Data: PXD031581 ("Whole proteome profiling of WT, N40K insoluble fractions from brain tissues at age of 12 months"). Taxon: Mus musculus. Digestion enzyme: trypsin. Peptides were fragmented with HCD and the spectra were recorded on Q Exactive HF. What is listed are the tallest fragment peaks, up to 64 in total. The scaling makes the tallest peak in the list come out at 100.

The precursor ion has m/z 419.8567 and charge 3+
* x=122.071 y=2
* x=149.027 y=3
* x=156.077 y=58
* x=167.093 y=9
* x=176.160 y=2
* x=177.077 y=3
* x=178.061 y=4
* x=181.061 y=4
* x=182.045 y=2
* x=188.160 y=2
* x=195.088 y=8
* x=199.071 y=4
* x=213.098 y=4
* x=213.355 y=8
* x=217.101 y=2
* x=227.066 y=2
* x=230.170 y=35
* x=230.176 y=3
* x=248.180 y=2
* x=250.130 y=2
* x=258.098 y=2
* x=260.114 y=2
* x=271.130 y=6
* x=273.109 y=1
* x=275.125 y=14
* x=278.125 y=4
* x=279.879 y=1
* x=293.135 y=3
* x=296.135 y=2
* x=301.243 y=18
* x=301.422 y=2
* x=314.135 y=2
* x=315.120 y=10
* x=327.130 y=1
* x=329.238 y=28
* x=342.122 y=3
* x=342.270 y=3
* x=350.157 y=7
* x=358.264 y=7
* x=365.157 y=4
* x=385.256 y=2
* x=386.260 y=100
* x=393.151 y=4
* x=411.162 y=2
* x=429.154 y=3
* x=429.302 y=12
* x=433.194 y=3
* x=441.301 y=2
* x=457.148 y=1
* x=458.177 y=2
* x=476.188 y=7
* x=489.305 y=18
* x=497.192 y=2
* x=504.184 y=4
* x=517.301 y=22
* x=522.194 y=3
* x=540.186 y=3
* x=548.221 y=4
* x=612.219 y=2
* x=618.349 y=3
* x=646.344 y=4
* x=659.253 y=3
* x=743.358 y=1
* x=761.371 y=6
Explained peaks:
156.077	y1
293.135	y2
350.157	y3
497.192	y4
612.219	y5
329.238	b1
386.260	b2
517.301	b3
646.344	b4
761.371	b5
275.125	y2-H2O
433.194	y4-CH4SO
548.221	y5-CH4SO
743.358	b5-H2O
301.243	a1
358.264	a2
489.305	a3
618.349	a4
167.093	internal-GH-CO
195.088	internal-GH
342.122	internal-M[Oxidation]GH
457.148	internal-DM[Oxidation]GH
230.170	tag ion
Assignment: [TMT6plex]-VGMEDM[Oxidation]GHH (confidence 0.99)
Modified residues: a TMT 6/10/11-plex tag on the N-terminus and oxidation on M6 | Molecular formula: C48[13C]4H81N14[15N]O17S2 | Monoisotopic mass: 1256.5481 Da | Bonds covered: 8 of 8 | Protein: Tubulointerstitial nephritis antigen-like (Tinagl1, Q99JR5) | Precursor neutral mass: 1256.548 Da